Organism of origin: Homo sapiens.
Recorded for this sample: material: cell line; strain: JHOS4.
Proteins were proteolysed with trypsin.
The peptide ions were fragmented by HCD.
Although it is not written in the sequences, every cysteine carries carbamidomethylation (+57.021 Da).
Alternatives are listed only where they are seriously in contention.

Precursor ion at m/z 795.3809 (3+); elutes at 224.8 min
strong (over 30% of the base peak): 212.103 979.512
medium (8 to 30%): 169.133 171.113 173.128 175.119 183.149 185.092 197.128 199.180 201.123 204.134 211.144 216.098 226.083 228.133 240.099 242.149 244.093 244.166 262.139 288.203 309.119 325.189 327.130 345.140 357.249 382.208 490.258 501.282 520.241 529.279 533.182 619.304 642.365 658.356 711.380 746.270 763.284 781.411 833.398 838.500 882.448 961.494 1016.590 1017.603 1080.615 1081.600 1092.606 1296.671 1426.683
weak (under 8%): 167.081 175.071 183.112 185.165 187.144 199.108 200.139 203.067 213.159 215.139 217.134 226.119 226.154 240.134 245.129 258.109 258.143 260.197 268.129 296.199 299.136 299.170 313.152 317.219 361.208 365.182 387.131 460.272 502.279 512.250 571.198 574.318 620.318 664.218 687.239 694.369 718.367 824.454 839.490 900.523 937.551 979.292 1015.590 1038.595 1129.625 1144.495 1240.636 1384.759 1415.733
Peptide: DSSNEMVPN[+0.9840]LGFIPTSSFVVDK - 75%; or DSSNEMVPNLGFIPTSSFVVDK with an M+1 precursor - 25%
Either deamidation, or the instrument picked a heavier isotope.
Taxon: Homo sapiens; Measured neutral mass: 2383.121 Da
Ion assignments, taking the likeliest candidate:
175.071: a(2)
203.067: b(2)
262.139: y(2)
361.208: y(3)
382.208: y(7)-18^2
460.272: y(4)
490.258: y(9)^2
520.241: internal PTSSF
533.182: b(5)
619.304: internal PTSSFV
664.218: b(6)
694.369: y(6)
746.270: b(7)-17
763.284: b(7)
781.411: y(7)
882.448: y(8)
961.494: y(9)-18
979.512: y(9)
1092.606: y(10)
1296.671: y(12)